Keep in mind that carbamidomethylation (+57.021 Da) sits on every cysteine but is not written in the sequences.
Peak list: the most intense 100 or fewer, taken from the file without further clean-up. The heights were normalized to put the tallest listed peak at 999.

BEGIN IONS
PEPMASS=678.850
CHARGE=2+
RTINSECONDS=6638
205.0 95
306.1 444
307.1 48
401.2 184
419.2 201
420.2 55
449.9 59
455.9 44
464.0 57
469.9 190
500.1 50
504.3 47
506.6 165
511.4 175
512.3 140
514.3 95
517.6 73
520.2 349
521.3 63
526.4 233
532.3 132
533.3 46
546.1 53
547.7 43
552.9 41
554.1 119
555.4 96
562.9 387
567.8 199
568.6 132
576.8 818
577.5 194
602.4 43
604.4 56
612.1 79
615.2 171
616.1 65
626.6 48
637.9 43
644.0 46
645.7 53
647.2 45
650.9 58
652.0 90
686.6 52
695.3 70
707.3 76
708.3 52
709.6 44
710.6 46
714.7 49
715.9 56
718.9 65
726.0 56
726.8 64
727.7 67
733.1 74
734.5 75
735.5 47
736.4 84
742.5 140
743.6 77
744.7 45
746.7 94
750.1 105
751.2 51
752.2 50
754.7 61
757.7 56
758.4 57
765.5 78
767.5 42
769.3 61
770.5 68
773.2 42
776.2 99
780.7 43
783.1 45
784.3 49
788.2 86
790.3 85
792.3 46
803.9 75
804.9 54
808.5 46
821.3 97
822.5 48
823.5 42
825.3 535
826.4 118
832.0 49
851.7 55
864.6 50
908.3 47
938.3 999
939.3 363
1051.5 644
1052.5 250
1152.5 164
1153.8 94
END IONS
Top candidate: DDNRNPIILTW
Match confidence: 99%
Mods: none | Chemical formula: C60H93N17O19 | Calculated monoisotopic mass: 1355.6834 Da | Share of listed intensity explained: 51% | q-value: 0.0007 | Taxon: Schizosaccharomyces pombe | Measured neutral mass: 1355.685 Da | Stretches of unproven order: D1-N5, P6-I7
Peak assignments:
m/z 205.0: y1
m/z 306.1: y2
m/z 419.2: y3
m/z 532.3: y4
m/z 742.5: y6
m/z 615.2: b5
m/z 825.3: b7
m/z 938.3: b8
m/z 469.9: b8^2+
m/z 1051.5: b9
m/z 526.4: b9^2+
m/z 1152.5: b10
m/z 576.8: b10^2+
m/z 401.2: y3-18
m/z 514.3: y4-18
m/z 695.3: b6-17
m/z 420.2: y3 iso1
m/z 533.3: y4 iso1
m/z 616.1: b5 iso1
m/z 743.6: y6 iso1
m/z 826.4: b7 iso1
m/z 939.3: b8 iso1
m/z 1052.5: b9 iso1

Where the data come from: The sample derives from Schizosaccharomyces pombe OY26. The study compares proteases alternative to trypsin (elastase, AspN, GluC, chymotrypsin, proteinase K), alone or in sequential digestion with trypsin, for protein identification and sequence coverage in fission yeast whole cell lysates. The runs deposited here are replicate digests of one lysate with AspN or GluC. The sample: strain: oy26; material: whole cell lysate; extract: in-gel digest with AspN. The protease here was Asp-N. Instrument: LTQ Orbitrap Elite (fragmentation by CID). Fragment masses are of low resolution, good to about 0.5 m/z.